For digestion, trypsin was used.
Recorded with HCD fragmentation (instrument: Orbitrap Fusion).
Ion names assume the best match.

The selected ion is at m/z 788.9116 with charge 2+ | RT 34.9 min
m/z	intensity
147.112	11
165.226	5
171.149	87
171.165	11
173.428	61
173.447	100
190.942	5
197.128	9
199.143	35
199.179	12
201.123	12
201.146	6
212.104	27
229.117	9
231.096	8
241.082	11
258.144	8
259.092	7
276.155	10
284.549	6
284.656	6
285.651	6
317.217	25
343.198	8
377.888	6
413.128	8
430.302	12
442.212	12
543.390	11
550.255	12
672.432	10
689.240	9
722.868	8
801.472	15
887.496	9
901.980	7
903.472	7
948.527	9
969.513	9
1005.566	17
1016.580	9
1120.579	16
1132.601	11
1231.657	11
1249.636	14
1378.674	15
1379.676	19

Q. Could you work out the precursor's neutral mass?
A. Using (m/z − 1.00728) × 2, the mass is 1575.809 Da.

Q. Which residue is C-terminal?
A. Lysine, i.e. K.

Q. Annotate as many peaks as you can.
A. 147.112 is y1 | 317.217 is y3 | 430.302 is y4 | 543.390 is y5 | 672.432 is y6 | 801.472 is y7 | 948.527 is y8 | 1005.566 is y9 | 1120.579 is y10 | 1249.636 is y11 | 1378.674 is y12 | 199.143 is b2 | 171.149 is a2 | 1379.676 is y12 isotope

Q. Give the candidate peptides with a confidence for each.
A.
  VVEEDGFEELIGIK	99%

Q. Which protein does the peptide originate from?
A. Transcription antiterminator, PTS operon regulator (CD630_23280, Q185K2), residues 126 to 139.

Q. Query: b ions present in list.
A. b2.

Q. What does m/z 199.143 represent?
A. The signal at m/z 199.143 corresponds to b2, namely the first 2 residues (VV), charge 1+.